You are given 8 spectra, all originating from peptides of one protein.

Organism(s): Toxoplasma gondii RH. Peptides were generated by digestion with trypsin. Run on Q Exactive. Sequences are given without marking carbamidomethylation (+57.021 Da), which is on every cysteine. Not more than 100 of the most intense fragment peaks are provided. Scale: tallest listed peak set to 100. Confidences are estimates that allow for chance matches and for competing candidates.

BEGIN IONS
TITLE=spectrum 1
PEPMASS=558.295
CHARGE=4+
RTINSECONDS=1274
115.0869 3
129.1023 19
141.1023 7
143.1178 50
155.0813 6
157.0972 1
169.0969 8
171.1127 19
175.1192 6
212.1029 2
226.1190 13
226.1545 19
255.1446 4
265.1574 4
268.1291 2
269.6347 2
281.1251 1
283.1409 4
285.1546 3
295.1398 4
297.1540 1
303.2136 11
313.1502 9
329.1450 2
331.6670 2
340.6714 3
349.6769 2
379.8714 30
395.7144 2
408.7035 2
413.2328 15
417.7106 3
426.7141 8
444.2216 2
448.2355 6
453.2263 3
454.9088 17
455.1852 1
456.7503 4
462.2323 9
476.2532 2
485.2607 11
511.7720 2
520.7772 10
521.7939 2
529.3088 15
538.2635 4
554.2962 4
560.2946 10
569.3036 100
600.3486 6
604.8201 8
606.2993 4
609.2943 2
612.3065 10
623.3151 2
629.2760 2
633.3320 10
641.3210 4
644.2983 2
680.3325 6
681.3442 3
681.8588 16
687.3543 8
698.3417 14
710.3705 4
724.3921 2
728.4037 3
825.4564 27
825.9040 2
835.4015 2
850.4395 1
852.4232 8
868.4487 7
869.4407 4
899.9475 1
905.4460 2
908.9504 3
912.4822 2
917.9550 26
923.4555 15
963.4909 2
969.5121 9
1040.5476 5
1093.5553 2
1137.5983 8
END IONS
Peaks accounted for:
| m/z | ion |
|---|---|
| 175.1192 | y1 |
| 303.2136 | y2 |
| 529.3088 | y4 |
| 265.1574 | y4²⁺ |
| 600.3486 | y5 |
| 728.4037 | y6 |
| 825.4564 | y7 |
| 413.2328 | y7²⁺ |
| 912.4822 | y8 |
| 456.7503 | y8²⁺ |
| 969.5121 | y9 |
| 485.2607 | y9²⁺ |
| 1040.5476 | y10 |
| 520.7772 | y10²⁺ |
| 1137.5983 | y11 |
| 569.3036 | y11²⁺ |
| 379.8714 | y11³⁺ |
| 604.8201 | y12²⁺ |
| 633.3320 | y13²⁺ |
| 681.8588 | y14²⁺ |
| 454.9088 | y14³⁺ |
| 710.3705 | y15²⁺ |
| 825.9040 | y18²⁺ |
| 917.9550 | y20²⁺ |
| 612.3065 | y20³⁺ |
| 687.3543 | y22³⁺ |
| 171.1127 | b2 |
| 724.3921 | b8 |
| 868.4487 | b10 |
| 511.7720 | b12²⁺ |
| 1093.5553 | b13 |
| 899.9475 | b21²⁺ |
| 448.2355 | y8-NH3²⁺ |
| 476.2532 | y9-H2O²⁺ |
| 560.2946 | y11-H2O²⁺ |
| 908.9504 | y20-H2O²⁺ |
| 850.4395 | b10-H2O |
| 143.1178 | a2 |
| 141.1023 | int AP-CO |
| 155.0813 | int GP |
| 169.0969 | int AP |
| 212.1029 | int GPG |
| 226.1190 | int PQ |
| 226.1545 | int PK |
| 283.1409 | int GPGA |
| 295.1398 | int SPQ-H2O |
| 297.1540 | int PQA |
| 313.1502 | int SPQ |
| 329.1450 | int PSGS |
| 538.2635 | int PAGSPQ |
| 554.2962 | int PKPSGS |
Best hit: AVPKPSGSSGPGAPAGSPQAPEKR 99%

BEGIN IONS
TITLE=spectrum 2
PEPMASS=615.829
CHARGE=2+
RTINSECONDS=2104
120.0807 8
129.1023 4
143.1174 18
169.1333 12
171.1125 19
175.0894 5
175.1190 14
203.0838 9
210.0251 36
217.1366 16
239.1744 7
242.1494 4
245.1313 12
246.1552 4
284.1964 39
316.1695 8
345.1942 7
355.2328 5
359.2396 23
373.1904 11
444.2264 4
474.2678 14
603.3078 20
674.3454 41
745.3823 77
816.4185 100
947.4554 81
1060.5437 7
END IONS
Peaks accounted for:
| m/z | ion |
|---|---|
| 175.1190 | y1 |
| 246.1552 | y2 |
| 359.2396 | y3 |
| 474.2678 | y4 |
| 603.3078 | y5 |
| 674.3454 | y6 |
| 745.3823 | y7 |
| 373.1904 | y7²⁺ |
| 816.4185 | y8 |
| 947.4554 | y9 |
| 1060.5437 | y10 |
| 171.1125 | b2 |
| 284.1964 | b3 |
| 143.1174 | a2 |
| 175.0894 | int MA-CO |
| 203.0838 | int MA |
| 217.1366 | int IM-CO |
| 245.1313 | int IM |
| 316.1695 | int IMA |
Best hit: GLIMAAAEDIAR 99%

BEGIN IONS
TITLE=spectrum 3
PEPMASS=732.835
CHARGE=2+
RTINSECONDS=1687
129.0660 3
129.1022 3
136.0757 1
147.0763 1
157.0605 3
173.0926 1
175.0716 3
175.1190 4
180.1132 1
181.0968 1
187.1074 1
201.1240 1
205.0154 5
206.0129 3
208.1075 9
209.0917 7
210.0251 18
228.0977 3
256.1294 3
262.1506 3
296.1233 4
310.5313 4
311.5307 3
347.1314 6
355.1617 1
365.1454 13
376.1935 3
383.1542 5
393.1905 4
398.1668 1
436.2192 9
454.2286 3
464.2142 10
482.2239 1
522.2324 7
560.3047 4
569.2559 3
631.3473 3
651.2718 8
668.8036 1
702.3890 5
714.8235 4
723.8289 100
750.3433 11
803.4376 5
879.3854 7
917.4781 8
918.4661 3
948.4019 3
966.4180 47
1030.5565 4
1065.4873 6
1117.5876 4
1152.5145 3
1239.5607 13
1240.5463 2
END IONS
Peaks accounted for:
| m/z | ion |
|---|---|
| 175.1190 | y1 |
| 262.1506 | y2 |
| 393.1905 | y3 |
| 522.2324 | y4 |
| 651.2718 | y5 |
| 750.3433 | y6 |
| 879.3854 | y7 |
| 966.4180 | y8 |
| 1065.4873 | y9 |
| 1152.5145 | y10 |
| 668.8036 | y12²⁺ |
| 948.4019 | y8-H2O |
| 208.1075 | b2-H2O |
| 209.0917 | b2-NH3 |
| 296.1233 | b3-NH3 |
| 383.1542 | b4-NH3 |
| 482.2239 | b5-NH3 |
| 569.2559 | b6-NH3 |
| 723.8289 | precursor-H2O²⁺ |
| 147.0763 | int SS-CO |
| 157.0605 | int SS-H2O |
| 175.0716 | int SS |
| 187.1074 | int SV |
Best hit: QPSSVSEVEEMSR 99%

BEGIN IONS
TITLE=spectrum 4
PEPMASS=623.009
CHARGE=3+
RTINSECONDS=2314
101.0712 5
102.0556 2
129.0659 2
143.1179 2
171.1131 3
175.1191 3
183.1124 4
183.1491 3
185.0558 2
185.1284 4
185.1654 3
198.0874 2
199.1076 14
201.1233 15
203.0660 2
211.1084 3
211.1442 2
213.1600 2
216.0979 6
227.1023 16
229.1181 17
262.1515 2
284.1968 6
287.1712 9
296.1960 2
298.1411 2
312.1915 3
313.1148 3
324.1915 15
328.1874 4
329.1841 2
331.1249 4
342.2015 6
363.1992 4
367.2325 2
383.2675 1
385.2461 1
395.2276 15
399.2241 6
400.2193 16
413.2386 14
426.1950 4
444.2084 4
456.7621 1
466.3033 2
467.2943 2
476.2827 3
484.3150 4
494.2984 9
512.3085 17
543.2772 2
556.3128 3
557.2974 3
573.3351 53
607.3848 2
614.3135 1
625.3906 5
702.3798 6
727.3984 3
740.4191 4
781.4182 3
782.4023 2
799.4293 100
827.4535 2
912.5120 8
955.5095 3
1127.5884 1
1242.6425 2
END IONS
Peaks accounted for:
| m/z | ion |
|---|---|
| 175.1191 | y1 |
| 262.1515 | y2 |
| 363.1992 | y3 |
| 476.2827 | y4 |
| 573.3351 | y5 |
| 287.1712 | y5²⁺ |
| 702.3798 | y6 |
| 799.4293 | y7 |
| 400.2193 | y7²⁺ |
| 912.5120 | y8 |
| 456.7621 | y8²⁺ |
| 1242.6425 | y11 |
| 229.1181 | b2 |
| 342.2015 | b3 |
| 413.2386 | b4 |
| 512.3085 | b5 |
| 625.3906 | b6 |
| 740.4191 | b7 |
| 827.4535 | b8 |
| 955.5095 | b9 |
| 556.3128 | y5-NH3 |
| 781.4182 | y7-H2O |
| 782.4023 | y7-NH3 |
| 211.1084 | b2-H2O |
| 324.1915 | b3-H2O |
| 395.2276 | b4-H2O |
| 494.2984 | b5-H2O |
| 607.3848 | b6-H2O |
| 102.0556 | a1 |
| 201.1233 | a2 |
| 385.2461 | a4 |
| 484.3150 | a5 |
| 143.1179 | int AV-CO |
| 171.1131 | int AV |
| 183.1491 | int LP-CO |
| 185.0558 | int DS-H2O |
| 185.1284 | int LA |
| 185.1654 | int VL-CO |
| 198.0874 | int SQ-H2O |
| 199.1076 | int PE-CO |
| 203.0660 | int DS |
| 211.1442 | int LP |
| 213.1600 | int VL |
| 216.0979 | int SQ |
| 227.1023 | int PE |
| 284.1968 | int VLA |
| 312.1915 | int PLT |
| 313.1148 | int DSQ-H2O |
| 328.1874 | int VID |
| 329.1841 | int SQL |
| 331.1249 | int DSQ |
| 383.2675 | int VLAV |
| 399.2241 | int AVID |
| 444.2084 | int IDSQ |
| 101.0712 | imm Q |
Best hit: EVLAVIDSQLPEPLTSR 99%

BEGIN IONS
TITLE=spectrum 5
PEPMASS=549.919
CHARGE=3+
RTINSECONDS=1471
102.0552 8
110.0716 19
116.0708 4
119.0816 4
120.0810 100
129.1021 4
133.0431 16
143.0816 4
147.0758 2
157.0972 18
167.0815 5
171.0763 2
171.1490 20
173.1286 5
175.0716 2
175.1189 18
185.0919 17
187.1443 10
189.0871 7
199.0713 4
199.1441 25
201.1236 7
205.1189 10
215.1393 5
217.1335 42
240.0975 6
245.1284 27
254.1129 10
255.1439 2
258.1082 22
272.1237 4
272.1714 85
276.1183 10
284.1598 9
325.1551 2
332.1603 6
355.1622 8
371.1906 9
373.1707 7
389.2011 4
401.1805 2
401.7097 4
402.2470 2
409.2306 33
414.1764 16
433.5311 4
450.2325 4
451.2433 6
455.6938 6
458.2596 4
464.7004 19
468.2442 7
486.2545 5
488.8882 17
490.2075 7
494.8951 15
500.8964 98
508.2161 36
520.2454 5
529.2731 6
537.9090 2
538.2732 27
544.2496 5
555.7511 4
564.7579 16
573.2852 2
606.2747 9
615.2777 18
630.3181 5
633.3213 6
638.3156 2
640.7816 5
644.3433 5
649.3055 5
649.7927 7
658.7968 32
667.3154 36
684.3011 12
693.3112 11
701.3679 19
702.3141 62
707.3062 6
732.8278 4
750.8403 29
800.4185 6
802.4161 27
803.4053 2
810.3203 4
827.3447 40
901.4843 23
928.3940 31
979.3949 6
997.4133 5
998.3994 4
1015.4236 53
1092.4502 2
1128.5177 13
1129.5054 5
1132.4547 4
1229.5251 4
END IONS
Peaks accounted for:
| m/z | ion |
|---|---|
| 175.1189 | y1 |
| 272.1714 | y2 |
| 409.2306 | y3 |
| 205.1189 | y3²⁺ |
| 538.2732 | y4 |
| 667.3154 | y5 |
| 827.3447 | y6 |
| 414.1764 | y6²⁺ |
| 928.3940 | y7 |
| 464.7004 | y7²⁺ |
| 1015.4236 | y8 |
| 508.2161 | y8²⁺ |
| 1128.5177 | y9 |
| 564.7579 | y9²⁺ |
| 615.2777 | y10²⁺ |
| 658.7968 | y11²⁺ |
| 702.3141 | y12²⁺ |
| 750.8403 | y13²⁺ |
| 500.8964 | y13³⁺ |
| 245.1284 | b2 |
| 332.1603 | b3 |
| 520.2454 | b5 |
| 633.3213 | b6 |
| 255.1439 | y2-NH3 |
| 649.3055 | y5-H2O |
| 325.1551 | y5-H2O²⁺ |
| 810.3203 | y6-NH3 |
| 455.6938 | y7-H2O²⁺ |
| 997.4133 | y8-H2O |
| 998.3994 | y8-NH3 |
| 555.7511 | y9-H2O²⁺ |
| 606.2747 | y10-H2O²⁺ |
| 649.7927 | y11-H2O²⁺ |
| 693.3112 | y12-H2O²⁺ |
| 401.1805 | b4-H2O |
| 217.1335 | a2 |
| 147.0758 | int SS-CO |
| 157.0972 | int PS-CO |
| 167.0815 | int PS-H2O |
| 171.0763 | int ST-H2O |
| 173.1286 | int LS-CO |
| 175.0716 | int SS |
| 185.0919 | int PS |
| 187.1443 | int TL-CO |
| 189.0871 | int ST |
| 201.1236 | int LS |
| 215.1393 | int TL |
| 254.1129 | int PSS-H2O |
| 258.1082 | int SST-H2O |
| 272.1237 | int PSS |
| 276.1183 | int SST |
| 373.1707 | int PSST |
| 389.2011 | int SSTL |
| 486.2545 | int PSSTL |
| 573.2852 | int PSSTLS |
| 102.0552 | imm E |
| 110.0716 | imm H |
| 120.0810 | imm F |
| 133.0431 | imm C(cam) |
Best hit: FPSSTLSTCEEHPR 99%

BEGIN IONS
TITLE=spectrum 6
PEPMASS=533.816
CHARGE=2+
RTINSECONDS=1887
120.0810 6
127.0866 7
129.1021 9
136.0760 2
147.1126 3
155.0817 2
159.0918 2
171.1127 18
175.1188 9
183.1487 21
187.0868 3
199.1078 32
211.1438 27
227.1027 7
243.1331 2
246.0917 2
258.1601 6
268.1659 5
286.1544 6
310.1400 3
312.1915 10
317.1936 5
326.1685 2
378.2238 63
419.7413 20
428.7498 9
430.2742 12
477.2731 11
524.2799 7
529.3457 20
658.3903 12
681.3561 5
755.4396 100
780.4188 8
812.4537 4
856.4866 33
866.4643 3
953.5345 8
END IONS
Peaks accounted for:
| m/z | ion |
|---|---|
| 175.1188 | y1 |
| 317.1936 | y3 |
| 430.2742 | y4 |
| 529.3457 | y5 |
| 658.3903 | y6 |
| 755.4396 | y7 |
| 378.2238 | y7²⁺ |
| 856.4866 | y8 |
| 428.7498 | y8²⁺ |
| 953.5345 | y9 |
| 477.2731 | y9²⁺ |
| 211.1438 | b2 |
| 312.1915 | b3 |
| 419.7413 | y8-H2O²⁺ |
| 183.1487 | a2 |
| 171.1127 | int PT-CO |
| 199.1078 | int PT |
| 227.1027 | int PE |
| 326.1685 | int PEV |
Best hit: LPTPEVLAAR 99%

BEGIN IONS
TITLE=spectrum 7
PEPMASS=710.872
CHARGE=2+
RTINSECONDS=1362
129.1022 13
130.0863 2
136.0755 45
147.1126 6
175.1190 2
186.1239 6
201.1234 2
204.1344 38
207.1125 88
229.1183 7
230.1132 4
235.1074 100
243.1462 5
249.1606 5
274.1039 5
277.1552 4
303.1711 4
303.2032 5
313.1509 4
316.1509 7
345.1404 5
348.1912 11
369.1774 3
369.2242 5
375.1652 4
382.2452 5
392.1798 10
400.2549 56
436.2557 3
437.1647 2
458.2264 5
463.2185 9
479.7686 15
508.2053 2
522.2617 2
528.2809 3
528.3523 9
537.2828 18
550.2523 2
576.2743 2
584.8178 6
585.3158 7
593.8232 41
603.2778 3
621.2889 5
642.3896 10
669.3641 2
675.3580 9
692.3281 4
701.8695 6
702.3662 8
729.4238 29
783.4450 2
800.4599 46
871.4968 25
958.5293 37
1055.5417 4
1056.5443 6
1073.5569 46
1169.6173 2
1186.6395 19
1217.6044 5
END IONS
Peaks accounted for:
| m/z | ion |
|---|---|
| 147.1126 | y1 |
| 204.1344 | y2 |
| 303.2032 | y3 |
| 400.2549 | y4 |
| 528.3523 | y5 |
| 642.3896 | y6 |
| 729.4238 | y7 |
| 800.4599 | y8 |
| 871.4968 | y9 |
| 436.2557 | y9²⁺ |
| 958.5293 | y10 |
| 479.7686 | y10²⁺ |
| 1073.5569 | y11 |
| 537.2828 | y11²⁺ |
| 1186.6395 | y12 |
| 593.8232 | y12²⁺ |
| 675.3580 | y13²⁺ |
| 235.1074 | b2 |
| 348.1912 | b3 |
| 463.2185 | b4 |
| 550.2523 | b5 |
| 621.2889 | b6 |
| 692.3281 | b7 |
| 1217.6044 | b12 |
| 129.1022 | y1-H2O |
| 130.0863 | y1-NH3 |
| 186.1239 | y2-H2O |
| 382.2452 | y4-H2O |
| 1055.5417 | y11-H2O |
| 528.2809 | y11-H2O²⁺ |
| 1169.6173 | y12-NH3 |
| 584.8178 | y12-H2O²⁺ |
| 585.3158 | y12-NH3²⁺ |
| 603.2778 | b6-H2O |
| 207.1125 | a2 |
| 701.8695 | precursor-H2O²⁺ |
| 702.3662 | precursor-NH3²⁺ |
| 201.1234 | int LD-CO |
| 229.1183 | int LD |
| 230.1132 | int SAA |
| 243.1462 | int NK |
| 249.1606 | int YL-CO |
| 274.1039 | int DSA |
| 277.1552 | int YL |
| 316.1509 | int LDS |
| 345.1404 | int DSAA |
| 392.1798 | int YLD |
| 136.0755 | imm Y |
Best hit: AYLDSAASNKPVGK 99%

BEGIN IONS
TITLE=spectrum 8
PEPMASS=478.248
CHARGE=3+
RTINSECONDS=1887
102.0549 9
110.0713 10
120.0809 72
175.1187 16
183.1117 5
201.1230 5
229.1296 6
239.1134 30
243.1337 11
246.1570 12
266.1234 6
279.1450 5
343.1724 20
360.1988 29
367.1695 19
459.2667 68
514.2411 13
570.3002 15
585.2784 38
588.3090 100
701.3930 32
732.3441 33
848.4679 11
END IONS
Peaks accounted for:
| m/z | ion |
|---|---|
| 175.1187 | y1 |
| 246.1570 | y2 |
| 360.1988 | y3 |
| 459.2667 | y4 |
| 588.3090 | y5 |
| 701.3930 | y6 |
| 848.4679 | y7 |
| 239.1134 | b2 |
| 367.1695 | b3 |
| 514.2411 | b4 |
| 585.2784 | b5 |
| 732.3441 | b6 |
| 229.1296 | y2-NH3 |
| 343.1724 | y3-NH3 |
| 570.3002 | y5-H2O |
| 243.1337 | int LE |
| 266.1234 | int HQ |
| 102.0549 | imm E |
| 110.0713 | imm H |
| 120.0809 | imm F |
Best hit: THQFAFLEVNAR 99%

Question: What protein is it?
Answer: Acetyl-coA carboxylase (BN1205_071180, V4YZX5).